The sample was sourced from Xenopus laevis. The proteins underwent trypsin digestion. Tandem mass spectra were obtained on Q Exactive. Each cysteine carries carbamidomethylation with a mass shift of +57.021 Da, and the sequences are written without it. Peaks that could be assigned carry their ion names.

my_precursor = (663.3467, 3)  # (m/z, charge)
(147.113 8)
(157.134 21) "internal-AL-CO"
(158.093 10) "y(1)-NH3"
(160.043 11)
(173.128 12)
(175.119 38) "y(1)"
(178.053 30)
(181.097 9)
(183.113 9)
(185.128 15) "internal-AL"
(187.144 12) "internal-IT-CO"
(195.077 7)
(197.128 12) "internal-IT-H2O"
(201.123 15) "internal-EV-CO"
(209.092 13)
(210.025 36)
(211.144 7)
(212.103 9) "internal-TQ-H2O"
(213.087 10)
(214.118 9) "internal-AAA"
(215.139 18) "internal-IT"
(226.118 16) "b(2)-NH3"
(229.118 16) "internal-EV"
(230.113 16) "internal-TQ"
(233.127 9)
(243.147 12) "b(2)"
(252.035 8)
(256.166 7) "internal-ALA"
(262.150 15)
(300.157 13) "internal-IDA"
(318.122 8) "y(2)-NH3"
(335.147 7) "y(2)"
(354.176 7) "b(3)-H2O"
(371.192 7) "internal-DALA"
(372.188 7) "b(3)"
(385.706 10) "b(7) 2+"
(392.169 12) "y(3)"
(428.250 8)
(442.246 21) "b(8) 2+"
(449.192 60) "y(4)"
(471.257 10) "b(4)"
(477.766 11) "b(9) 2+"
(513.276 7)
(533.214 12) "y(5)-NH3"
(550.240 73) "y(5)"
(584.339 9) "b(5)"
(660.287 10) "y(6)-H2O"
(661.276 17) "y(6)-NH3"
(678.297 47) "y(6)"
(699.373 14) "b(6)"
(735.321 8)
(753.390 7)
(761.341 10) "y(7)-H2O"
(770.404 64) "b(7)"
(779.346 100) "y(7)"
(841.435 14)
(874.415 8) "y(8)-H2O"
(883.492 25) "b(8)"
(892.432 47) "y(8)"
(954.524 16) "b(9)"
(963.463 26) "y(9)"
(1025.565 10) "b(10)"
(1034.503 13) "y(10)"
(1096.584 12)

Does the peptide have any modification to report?
Nope.

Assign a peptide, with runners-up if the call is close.
NKEVIDALAAAITQTGGCR, probability 0.99

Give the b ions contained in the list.
b2, b3, b4, b5, b6, b7, b8, b9 and b10.

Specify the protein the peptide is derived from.
Formimidoyltransferase-cyclodeaminase (XELAEV_18044802mg, A0A974BZQ9), residues 16 to 34.

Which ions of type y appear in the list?
y1, y2, y3, y4, y5, y6, y7, y8, y9 and y10.

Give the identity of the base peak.
That peak, m/z 779.346, is y(7): the last 7 residues (TQTGGCR), charge 1+.